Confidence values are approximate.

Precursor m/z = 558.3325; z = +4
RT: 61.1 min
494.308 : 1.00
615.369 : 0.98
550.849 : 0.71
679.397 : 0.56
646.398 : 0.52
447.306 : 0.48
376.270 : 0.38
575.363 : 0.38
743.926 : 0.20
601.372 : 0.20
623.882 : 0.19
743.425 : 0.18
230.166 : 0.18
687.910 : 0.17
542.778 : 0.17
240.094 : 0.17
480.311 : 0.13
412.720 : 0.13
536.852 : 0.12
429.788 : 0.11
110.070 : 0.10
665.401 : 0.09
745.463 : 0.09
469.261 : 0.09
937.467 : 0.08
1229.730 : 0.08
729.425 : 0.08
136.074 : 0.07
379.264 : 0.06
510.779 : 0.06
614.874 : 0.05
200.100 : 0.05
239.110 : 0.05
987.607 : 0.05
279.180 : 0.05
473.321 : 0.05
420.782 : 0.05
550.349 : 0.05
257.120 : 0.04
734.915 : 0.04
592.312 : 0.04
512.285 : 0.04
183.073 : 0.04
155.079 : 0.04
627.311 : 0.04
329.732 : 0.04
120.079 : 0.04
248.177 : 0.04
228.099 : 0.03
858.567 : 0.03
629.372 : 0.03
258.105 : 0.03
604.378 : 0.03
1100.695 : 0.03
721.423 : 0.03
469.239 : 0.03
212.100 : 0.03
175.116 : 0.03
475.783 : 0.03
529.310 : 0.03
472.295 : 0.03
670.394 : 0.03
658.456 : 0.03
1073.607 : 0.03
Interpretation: (+229.16)-AK(+229.16)VTELEQQVAQAK(+229.16), secure, 99%
Modified residues: a TMT 6/10/11-plex tag on the N-terminus, a TMT 6/10/11-plex tag on K2 and a TMT 6/10/11-plex tag on K14; Formula: C90[13C]12H175N22[15N]3O29; Matched intensity: 72%
Fragment ions: {"200.10": "int(AQ)", "230.17": "intact tag", "240.09": "int(EQ-H2O)", "257.12": "int(QQ)", "258.11": "int(EQ)", "329.73": "b2++", "376.27": "y1", "379.26": "b3++", "420.78": "b4-H2O++", "429.79": "b4++", "447.31": "y2", "494.31": "b5++", "550.85": "b6++", "575.36": "y3", "615.37": "b7++", "629.37": "y4-NH3", "646.40": "y4", "658.46": "b2", "670.39": "b8-H2O++", "679.40": "b8++", "734.92": "b9-NH3++", "743.43": "b9++", "743.93": "b9++ isotope", "745.46": "y5", "858.57": "b4", "987.61": "b5", "1100.70": "b6", "1229.73": "b7"}

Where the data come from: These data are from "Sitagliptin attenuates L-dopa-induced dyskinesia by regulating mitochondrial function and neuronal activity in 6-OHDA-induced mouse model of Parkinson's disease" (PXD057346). This one is from Mus musculus. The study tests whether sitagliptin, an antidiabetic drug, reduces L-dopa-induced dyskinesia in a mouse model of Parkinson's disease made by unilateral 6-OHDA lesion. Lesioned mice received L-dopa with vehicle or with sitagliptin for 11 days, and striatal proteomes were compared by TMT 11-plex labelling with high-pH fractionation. Recorded for this sample: run type: fraction series; material: striatum; mixed conditions: vehicle + L-dopa and sitagliptin + L-dopa; fraction: fraction 07. The digest was prepared with trypsin. MS instrument: Orbitrap Exploris 240 | fragmentation: HCD.